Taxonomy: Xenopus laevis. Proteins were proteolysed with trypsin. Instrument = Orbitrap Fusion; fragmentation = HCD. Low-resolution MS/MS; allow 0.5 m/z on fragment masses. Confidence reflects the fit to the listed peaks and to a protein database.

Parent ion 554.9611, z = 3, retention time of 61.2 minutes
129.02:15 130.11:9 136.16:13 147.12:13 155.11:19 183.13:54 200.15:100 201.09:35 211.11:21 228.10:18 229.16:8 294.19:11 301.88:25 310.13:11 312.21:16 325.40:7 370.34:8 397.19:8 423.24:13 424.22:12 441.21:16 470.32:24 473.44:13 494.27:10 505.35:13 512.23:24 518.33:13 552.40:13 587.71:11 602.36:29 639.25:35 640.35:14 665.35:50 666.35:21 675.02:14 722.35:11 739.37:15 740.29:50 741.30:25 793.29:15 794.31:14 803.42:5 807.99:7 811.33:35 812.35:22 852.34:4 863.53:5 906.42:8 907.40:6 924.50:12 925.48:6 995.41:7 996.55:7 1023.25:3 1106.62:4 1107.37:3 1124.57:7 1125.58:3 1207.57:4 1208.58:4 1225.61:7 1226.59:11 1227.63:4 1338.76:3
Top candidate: NLPLTEALATSQNYK [99%]
Chemical formula: C73H119N19O25; Precursor error: -0.6 ppm; Share of listed intensity explained: 47%; Observed mass: 1661.861 Da
Ions assigned:
mz,ion
147.12,y1
310.13,y2
424.22,y3
639.25,y5
740.29,y6
811.33,y7
924.50,y8
995.41,y9
1124.57,y10
1225.61,y11
1338.76,y12
228.10,b2
739.37,b7
370.34,b7^2
852.34,b8
129.02,y1-H2O
793.29,y7-H2O
397.19,y7-H2O^2
1207.57,y11-H2O
211.11,b2-NH3
200.15,a2
722.35,y6-H2O or b7-NH3
136.16,immonium Y
741.30,y6+i
812.35,y7+i
925.48,y8+i
1125.58,y10+i